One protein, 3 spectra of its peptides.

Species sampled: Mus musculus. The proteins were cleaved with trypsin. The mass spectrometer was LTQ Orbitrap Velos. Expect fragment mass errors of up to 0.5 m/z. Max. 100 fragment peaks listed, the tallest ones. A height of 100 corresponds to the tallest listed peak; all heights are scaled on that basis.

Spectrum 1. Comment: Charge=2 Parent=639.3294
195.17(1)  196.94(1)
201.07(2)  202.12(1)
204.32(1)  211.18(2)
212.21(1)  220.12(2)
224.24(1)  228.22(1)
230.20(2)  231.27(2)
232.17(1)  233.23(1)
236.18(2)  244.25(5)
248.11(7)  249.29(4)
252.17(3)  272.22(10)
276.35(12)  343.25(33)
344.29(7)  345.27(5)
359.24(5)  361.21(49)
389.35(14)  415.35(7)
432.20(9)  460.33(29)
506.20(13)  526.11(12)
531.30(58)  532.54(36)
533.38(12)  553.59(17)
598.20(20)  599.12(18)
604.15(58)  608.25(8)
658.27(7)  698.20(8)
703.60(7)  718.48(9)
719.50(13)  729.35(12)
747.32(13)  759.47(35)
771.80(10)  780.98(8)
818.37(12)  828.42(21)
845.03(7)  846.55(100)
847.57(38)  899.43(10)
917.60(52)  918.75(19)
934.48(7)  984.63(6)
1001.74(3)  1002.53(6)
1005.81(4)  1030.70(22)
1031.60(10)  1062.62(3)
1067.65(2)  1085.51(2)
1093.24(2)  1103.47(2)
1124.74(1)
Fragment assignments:
220.12 → a2
230.20 → b2-H2O
248.11 → b2
276.35 → y2
343.25 → b3-H2O
361.21 → b3
389.35 → y3
432.20 → b4
460.33 → y4
531.30 → y5
729.35 → b7-H2O
747.32 → b7
759.47 → y7
818.37 → b8
828.42 → y8-H2O
846.55 → y8
847.57 → y8 M+1
917.60 → y9
918.75 → y9 M+1
984.63 → b10-H2O
1002.53 → b10
1030.70 → y10
1031.60 → y10 M+1
1103.47 → b11
Peptide call: C(+57.02)SLASEVAALTR
Confidence in the match: 0.99

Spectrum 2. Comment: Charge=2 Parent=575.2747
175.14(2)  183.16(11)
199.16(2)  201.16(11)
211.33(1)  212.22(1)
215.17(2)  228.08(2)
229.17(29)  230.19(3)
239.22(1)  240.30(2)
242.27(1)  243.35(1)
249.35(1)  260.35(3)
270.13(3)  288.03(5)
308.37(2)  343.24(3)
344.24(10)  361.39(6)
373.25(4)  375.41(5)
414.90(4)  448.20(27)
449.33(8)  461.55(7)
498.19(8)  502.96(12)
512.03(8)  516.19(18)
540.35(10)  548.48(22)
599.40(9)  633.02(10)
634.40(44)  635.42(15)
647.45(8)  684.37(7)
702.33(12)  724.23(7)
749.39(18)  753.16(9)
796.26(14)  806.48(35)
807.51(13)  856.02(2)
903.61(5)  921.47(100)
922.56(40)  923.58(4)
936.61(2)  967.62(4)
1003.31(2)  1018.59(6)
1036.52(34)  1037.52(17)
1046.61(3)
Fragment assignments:
201.16 → a2
229.17 → b2
242.27 → y2-H2O
260.35 → y2
343.24 → y3-H2O
344.24 → b3 or y3-NH3
361.39 → y3
373.25 → a4
375.41 → y6++
448.20 → y4
449.33 → y4 M+1
498.19 → b5-H2O
516.19 → b5
634.40 → y5
635.42 → y5 M+1
684.37 → b6-H2O
702.33 → b6
749.39 → y6
806.48 → y7
807.51 → y7 M+1
903.61 → y8-H2O
921.47 → y8
922.56 → y8 M+1
1018.59 → y9-H2O
1036.52 → y9
1037.52 → y9 M+1
Peptide call: LDDGDWSTLK
Confidence in the match: 0.99

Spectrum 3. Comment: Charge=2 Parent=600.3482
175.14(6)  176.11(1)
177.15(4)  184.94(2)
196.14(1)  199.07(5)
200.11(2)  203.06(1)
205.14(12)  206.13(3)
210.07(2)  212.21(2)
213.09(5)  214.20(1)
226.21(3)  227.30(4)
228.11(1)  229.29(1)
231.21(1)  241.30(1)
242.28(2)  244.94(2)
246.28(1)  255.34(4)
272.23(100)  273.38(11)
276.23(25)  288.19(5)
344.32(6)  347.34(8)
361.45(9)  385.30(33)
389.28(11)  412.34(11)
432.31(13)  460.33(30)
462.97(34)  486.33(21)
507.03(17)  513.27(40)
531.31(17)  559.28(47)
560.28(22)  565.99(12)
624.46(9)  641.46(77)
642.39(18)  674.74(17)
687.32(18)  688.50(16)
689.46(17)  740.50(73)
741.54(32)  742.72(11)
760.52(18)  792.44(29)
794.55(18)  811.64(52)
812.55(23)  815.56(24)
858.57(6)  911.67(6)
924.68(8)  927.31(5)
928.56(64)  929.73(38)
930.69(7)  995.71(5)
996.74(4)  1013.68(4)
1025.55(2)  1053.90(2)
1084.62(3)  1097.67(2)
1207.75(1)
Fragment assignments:
175.14 → y1
177.15 → a2
205.14 → b2
255.34 → y2-NH3
272.23 → y2
276.23 → b3
385.30 → y3
389.28 → b4
432.31 → a5
460.33 → b5
462.97 → y8++
513.27 → y4
559.28 → b6
560.28 → b6 M+1
624.46 → y5-NH3
641.46 → y5
642.39 → y5 M+1
687.32 → b7
740.50 → y6
741.54 → y6 M+1
794.55 → y7-NH3
811.64 → y7
812.55 → y7 M+1
815.56 → b8
911.67 → b9-NH3
924.68 → y8
928.56 → b9
929.73 → b9 M+1
995.71 → y9
996.74 → y9 M+1
1025.55 → b10
Peptide call: GFALAVQQLPR
Confidence in the match: 0.99

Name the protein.
Cytoplasmic dynein 2 intermediate chain 2 (Dync2i2, Q5U4F6).

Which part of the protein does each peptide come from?
LDDGDWSTLK (184-193), GFALAVQQLPR (312-322), CSLASEVAALTR (363-374).

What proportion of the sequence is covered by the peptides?
Of the 537 residues in the protein, the peptides cover 33, or 6%.